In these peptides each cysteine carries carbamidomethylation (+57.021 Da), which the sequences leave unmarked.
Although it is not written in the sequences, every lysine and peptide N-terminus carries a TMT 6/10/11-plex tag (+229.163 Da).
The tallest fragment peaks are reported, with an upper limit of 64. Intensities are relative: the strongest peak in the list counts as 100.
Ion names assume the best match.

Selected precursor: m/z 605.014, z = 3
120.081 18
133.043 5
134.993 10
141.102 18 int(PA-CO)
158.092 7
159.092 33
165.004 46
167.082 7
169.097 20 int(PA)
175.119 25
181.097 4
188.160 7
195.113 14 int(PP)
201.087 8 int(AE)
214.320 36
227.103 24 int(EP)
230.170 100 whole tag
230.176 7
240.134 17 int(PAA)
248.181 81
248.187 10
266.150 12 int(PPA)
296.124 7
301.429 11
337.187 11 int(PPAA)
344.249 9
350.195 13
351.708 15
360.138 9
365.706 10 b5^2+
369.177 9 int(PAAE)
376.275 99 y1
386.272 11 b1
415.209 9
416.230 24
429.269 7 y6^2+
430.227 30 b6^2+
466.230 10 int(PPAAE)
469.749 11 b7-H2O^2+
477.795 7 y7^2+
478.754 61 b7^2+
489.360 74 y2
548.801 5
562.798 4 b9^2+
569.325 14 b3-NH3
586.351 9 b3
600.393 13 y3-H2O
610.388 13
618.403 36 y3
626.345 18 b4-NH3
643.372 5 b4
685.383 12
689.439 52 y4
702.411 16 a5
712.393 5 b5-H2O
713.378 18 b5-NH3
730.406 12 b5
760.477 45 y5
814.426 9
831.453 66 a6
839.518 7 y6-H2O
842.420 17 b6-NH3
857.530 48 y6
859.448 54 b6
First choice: RAEGSEPPAAELK
Estimated probability: 99%
Formula: C73[13C]8H135N19[15N]2O25
Calculated mass: 1812.0147 Da
Cleavages seen: 11 of 12
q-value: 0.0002
Species: Mus musculus
Precursor neutral mass: 1812.020 Da
Residues the ladder does not order: A2-E3

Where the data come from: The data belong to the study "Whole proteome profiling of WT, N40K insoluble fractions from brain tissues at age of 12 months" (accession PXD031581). Sample source (organism): Mus musculus. Sample details: run type: fraction series; material: hippocampus; time: 12 months of age; extract: RIPA-insoluble fraction (8 M urea, 2% SDS); tmt mix: wild type and N40K transgenic; fraction: 28. Protease for the digest: trypsin. The measurements used Q Exactive HF as the mass spectrometer and HCD for fragmentation.